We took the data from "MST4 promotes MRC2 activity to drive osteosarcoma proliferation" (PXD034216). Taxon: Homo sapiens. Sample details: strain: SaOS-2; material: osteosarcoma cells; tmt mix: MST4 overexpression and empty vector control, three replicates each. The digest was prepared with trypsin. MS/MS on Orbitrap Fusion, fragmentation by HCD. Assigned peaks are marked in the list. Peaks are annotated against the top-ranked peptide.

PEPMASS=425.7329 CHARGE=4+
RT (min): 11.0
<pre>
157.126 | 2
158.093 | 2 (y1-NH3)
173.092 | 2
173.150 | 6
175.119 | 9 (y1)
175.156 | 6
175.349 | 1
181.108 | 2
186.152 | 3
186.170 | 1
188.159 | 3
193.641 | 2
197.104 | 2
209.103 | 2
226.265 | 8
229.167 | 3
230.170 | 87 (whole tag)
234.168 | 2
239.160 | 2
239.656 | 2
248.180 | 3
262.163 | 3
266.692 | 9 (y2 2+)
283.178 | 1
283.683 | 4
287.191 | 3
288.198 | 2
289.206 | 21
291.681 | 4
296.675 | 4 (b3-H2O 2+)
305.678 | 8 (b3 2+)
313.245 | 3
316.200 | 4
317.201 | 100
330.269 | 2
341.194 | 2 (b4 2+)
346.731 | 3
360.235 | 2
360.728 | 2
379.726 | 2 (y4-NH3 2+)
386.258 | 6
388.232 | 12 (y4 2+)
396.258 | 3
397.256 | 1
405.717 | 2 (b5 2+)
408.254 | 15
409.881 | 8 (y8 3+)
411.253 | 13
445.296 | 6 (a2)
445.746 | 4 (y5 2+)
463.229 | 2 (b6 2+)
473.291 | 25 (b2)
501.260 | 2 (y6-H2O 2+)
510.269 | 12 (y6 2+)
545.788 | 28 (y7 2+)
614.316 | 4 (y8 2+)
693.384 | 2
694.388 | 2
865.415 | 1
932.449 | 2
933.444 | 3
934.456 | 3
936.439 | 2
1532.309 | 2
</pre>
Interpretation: DK[+229.1629]HAEDNEK[+229.1629]R (confidence 0.99)
Formula: C65[13C]8H120N20[15N]2O24
Calculated mass: 1698.9055 Da
Mass error: -1.8 ppm
Protein match: Nucleolar protein 8 (NOL8, Q76FK4)
Observed mass: 1698.902 Da